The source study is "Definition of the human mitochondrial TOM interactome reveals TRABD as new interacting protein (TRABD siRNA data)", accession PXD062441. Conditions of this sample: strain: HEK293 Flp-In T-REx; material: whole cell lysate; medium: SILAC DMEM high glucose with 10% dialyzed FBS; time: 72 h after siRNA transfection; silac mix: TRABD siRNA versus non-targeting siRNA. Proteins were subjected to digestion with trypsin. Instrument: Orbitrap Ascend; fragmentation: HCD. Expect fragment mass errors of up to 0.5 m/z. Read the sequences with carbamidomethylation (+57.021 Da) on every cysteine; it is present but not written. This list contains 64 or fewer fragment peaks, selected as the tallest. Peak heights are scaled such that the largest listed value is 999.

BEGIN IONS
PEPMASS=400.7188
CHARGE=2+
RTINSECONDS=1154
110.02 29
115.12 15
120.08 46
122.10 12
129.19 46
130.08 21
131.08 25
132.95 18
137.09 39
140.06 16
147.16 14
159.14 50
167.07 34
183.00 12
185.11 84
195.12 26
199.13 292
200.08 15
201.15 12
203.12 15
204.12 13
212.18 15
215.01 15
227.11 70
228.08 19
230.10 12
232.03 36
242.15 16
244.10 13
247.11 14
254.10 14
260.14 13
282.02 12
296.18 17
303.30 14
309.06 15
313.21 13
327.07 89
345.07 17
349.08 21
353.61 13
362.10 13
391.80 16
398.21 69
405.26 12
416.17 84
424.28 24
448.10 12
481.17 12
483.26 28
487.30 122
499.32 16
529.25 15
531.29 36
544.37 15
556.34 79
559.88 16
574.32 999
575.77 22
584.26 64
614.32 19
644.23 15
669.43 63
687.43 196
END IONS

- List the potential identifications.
  LLSAACR(+10)
How sure: confident

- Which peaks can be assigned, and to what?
  167.07: y_1-H2O
185.11: y_1
199.13: a_2
227.11: b_2
327.07: y_2-H2O
398.21: y_3-H2O
416.17: y_3
487.30: y_4
556.34: y_5-H2O
574.32: y_5
669.43: y_6-H2O
687.43: y_6

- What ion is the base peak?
  m/z 574.32 is labelled y_5, which refers to the last 5 residues (SAACR), charge 1+.

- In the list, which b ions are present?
  b2.

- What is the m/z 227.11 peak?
  Peak m/z 227.11 -> b_2: the first 2 residues (LL), charge 1+.